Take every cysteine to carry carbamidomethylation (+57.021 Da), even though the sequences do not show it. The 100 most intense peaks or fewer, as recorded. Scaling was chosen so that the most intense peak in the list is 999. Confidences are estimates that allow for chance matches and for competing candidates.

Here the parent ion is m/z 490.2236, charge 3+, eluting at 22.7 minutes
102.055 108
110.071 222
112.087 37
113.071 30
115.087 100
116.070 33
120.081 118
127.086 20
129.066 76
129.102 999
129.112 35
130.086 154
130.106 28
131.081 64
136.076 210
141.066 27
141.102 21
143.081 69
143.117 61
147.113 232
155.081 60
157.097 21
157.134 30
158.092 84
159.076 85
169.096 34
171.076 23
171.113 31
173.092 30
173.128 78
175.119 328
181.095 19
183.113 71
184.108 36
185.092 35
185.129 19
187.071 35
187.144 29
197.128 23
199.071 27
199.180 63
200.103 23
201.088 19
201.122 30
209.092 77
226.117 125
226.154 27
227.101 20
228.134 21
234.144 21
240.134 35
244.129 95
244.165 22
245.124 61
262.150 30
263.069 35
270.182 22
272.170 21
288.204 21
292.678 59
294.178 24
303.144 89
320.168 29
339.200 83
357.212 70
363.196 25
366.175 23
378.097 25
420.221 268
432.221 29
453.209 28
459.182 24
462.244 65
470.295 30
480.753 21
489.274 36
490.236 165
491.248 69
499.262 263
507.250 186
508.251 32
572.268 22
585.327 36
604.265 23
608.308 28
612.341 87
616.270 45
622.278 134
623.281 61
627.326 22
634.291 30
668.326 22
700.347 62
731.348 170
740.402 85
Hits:
  DKLLDDM(ox)DSGTSR (99%)
Mods: oxidation on M7
Molecular formula: C57H97N17O26S
Calculated mass: 1467.6511 Da
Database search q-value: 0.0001
Protein match: Ribosome silencing factor (PANT1444_LOCUS1640, A0A7S0E239)
Protein positions: 51-63
Taxon: Phaeocystis antarctica
Residues the ladder does not order: D1-K2
Peak annotations: y1 175.119; y4 420.221; y5 507.250; y6 622.278; b2-18 226.117; b2 244.129; y1-17 158.092; b3-18 339.200; b3 357.212; b6 700.347; y6 isotope 623.281; y2-17 245.124; R-17 immonium 112.087; b5 585.327; R immonium 129.112; y5 isotope 508.251; b4 470.295; y2 262.150; y3 363.196; internal-DDM(ox) 378.097; b11^2+ 604.265; b2-17 227.101

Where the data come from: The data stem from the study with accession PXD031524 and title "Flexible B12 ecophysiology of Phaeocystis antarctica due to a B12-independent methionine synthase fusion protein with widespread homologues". Source organism: Phaeocystis antarctica. The peptides result from digestion with trypsin. Run on Q Exactive.